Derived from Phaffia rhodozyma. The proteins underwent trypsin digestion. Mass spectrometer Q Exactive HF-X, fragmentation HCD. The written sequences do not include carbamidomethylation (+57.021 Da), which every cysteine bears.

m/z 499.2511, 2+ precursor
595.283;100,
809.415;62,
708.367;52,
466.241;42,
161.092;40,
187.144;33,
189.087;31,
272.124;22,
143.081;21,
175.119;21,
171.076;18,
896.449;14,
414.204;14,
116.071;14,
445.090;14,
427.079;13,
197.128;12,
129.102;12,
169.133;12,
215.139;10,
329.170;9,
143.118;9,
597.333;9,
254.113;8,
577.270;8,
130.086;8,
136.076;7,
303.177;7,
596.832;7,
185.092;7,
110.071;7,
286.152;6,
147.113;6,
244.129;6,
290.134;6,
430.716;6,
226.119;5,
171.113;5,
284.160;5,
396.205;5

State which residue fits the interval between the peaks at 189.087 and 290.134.
The distance between the peaks is 101.047, which fits the residue mass of threonine (T), 101.048.

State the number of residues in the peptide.
8 residues.

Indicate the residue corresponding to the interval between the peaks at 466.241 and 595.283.
It works out to 129.042, which fits glutamate (E) (residue mass 129.043).

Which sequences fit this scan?
1) TSTIEYQR, probability 0.99

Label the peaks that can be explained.
mz,ion
136.076,immonium Y
161.092,a2
171.076,b2-18
175.119,y1
187.144,int. TI-28
189.087,b2
197.128,int. TI-18
215.139,int. TI
272.124,b3-18
286.152,y2-17
290.134,b3
303.177,y2
396.205,y6-18^2
466.241,y3
577.270,y4-18
595.283,y4
708.367,y5
809.415,y6
896.449,y7

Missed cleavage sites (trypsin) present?
The peptide contains none.

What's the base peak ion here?
m/z 595.283 corresponds to y4, i.e. the last 4 residues (EYQR), charge 1+.

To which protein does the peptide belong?
Cytochrome c oxidase, subunit IV/COX5b (A0A0F7SIN0), residues 146 to 153.

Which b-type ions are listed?
b2 and b3.